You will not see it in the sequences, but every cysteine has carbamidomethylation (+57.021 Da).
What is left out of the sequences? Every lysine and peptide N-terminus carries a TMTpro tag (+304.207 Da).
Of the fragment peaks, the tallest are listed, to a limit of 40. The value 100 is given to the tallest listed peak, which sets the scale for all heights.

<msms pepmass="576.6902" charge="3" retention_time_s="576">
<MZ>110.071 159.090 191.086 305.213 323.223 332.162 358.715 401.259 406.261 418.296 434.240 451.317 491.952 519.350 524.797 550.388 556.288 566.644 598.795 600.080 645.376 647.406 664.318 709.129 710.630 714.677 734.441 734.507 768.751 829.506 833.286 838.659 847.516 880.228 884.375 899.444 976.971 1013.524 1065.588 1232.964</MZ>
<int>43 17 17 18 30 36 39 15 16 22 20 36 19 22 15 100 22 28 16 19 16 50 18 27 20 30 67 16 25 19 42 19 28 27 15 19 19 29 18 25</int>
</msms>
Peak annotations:
305.213,tag ion
332.162,internal IM[Oxidation]A
406.261,b1
451.317,y1
519.350,b2
550.388,y2
647.406,b3
734.441,b4
734.507,y4
829.506,b5-H2O
847.516,b5
1065.588,b7
Possible peptides: {"TIQSIM[Oxidation]AIVK": "firm, 99%"}
Modified residues: oxidation on M6; Explained intensity: 39%; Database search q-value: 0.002; From protein: Guanine nucleotide-binding protein G(i) subunit alpha-2 (GNAI2, P04899); Residues: 77-86; Species: Homo sapiens; Precursor neutral mass: 1727.049 Da; Specificity: one end was not made by the enzyme

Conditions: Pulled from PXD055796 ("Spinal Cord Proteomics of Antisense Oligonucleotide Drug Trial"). The sample was obtained from Homo sapiens. The protein sample was treated with trypsin for digestion. Instrument used: Orbitrap Astral. Fragmentation used: HCD.